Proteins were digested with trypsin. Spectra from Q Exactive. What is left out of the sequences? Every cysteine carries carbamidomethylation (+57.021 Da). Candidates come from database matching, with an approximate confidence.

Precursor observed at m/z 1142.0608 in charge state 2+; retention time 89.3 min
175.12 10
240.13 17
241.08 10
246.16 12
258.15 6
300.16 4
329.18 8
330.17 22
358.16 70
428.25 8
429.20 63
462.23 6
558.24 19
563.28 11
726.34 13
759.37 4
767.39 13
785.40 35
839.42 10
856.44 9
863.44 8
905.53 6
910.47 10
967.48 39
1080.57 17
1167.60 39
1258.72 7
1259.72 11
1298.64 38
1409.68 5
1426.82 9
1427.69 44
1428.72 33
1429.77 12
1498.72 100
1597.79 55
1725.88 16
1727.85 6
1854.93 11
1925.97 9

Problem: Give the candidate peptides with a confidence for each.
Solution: (+42.01)-TDVAEKVAEMSLGALYTSEAR
Match probability: 99%

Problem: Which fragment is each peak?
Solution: 175.12 y1 | 246.16 y2 | 462.23 y4 | 563.28 y5 | 726.34 y6 | 839.42 y7 | 910.47 y8 | 967.48 y9 | 1080.57 y10 | 1167.60 y11 | 1298.64 y12 | 1427.69 y13 | 1498.72 y14 | 1597.79 y15 | 1725.88 y16 | 863.44 y16++ | 1854.93 y17 | 1925.97 y18 | 358.16 b3 | 429.20 b4 | 558.24 b5 | 785.40 b7 | 856.44 b8 | 1409.68 y13-H2O | 241.08 b2-H2O | 767.39 b7-H2O | 330.17 a3 | 240.13 internal-EK-H2O | 258.15 internal-EK | 300.16 internal-VAE | 329.18 internal-AEK | 428.25 internal-VAEK